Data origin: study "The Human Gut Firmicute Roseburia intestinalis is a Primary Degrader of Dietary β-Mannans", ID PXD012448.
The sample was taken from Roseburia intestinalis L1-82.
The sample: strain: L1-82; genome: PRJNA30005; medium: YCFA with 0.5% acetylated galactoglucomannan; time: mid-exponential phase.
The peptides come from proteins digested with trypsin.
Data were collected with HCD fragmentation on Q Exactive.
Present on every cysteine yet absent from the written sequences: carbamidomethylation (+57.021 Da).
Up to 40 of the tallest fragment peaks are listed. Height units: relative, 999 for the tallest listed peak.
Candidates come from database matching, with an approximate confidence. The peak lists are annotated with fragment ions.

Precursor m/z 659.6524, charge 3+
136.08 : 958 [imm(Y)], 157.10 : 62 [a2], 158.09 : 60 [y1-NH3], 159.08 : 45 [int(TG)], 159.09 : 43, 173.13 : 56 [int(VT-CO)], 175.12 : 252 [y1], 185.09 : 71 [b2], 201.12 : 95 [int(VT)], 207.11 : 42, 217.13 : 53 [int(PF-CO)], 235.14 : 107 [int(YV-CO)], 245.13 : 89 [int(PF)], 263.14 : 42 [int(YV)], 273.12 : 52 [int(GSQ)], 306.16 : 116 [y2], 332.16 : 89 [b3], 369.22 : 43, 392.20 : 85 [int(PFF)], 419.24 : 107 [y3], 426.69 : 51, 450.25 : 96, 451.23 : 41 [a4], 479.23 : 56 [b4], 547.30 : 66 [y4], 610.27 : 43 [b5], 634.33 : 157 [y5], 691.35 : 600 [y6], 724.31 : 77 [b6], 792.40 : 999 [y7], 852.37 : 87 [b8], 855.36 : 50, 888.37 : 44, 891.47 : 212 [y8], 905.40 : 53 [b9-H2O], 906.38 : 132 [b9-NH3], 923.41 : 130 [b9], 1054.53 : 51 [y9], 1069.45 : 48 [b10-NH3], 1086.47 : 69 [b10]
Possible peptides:
1. SPFFMNAGAYVTGSQLMR (99%)
Error: +3.5 ppm
Explained intensity: 93%
Backbone bonds with an ion: 15 of 17
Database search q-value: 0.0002
Observed mass: 1975.935 Da
Order not shown by the fragments: S1-P2, A7-G8